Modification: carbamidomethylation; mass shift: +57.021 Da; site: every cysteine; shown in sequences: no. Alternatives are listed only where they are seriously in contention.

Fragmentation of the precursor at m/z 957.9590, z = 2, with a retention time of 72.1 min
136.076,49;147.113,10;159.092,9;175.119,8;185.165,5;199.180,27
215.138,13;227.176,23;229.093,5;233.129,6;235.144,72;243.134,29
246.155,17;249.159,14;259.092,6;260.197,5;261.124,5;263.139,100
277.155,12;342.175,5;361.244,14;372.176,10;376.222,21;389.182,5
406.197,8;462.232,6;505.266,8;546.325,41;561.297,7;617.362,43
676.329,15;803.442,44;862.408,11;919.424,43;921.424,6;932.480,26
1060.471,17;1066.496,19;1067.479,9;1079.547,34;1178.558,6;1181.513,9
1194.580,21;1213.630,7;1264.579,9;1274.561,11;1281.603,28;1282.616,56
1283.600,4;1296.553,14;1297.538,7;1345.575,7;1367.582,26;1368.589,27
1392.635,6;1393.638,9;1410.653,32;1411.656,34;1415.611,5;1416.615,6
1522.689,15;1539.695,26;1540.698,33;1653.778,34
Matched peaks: imm(Y) (136.076), y1 (147.113), imm(W) (159.092), int(TL) (215.138), a2 (235.144), int(LE) (243.134), int(YL-CO) (249.159), int(EE) (259.092), y2 (260.197), b2 (263.139), int(YL) (277.155), y3 (361.244), int(LEE) (372.176), b3 (376.222), int(YLE) (406.197), b4 (505.266), y5 (546.325), y6 (617.362), y7 (803.442), y8 (932.480), y9 (1079.547), y10 (1194.580), y11-NH3 (1264.579), y11 (1281.603), y12-H2O (1392.635), y12-NH3 (1393.638), y12 (1410.653), y12 iso1 (1411.656), y13 (1539.695), y13 iso1 (1540.698)
Best match: VYLEESDFEWAGQTLK
P(correct): 0.99
Calculated monoisotopic mass: 1913.9047 Da
Error: -0.7 ppm
Share of listed intensity explained: 62%
Bonds covered: 13 of 15
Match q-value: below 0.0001
Source protein: Aminotransferase class V domain-containing protein (SMACR_07302, A0A8S8ZNT8)
Organism: Sordaria macrospora
Measured neutral mass: 1913.903 Da

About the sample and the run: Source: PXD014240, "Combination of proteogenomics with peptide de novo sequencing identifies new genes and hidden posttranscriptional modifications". In terms of species, the sample is from Sordaria macrospora. Peptides were generated by digestion with trypsin.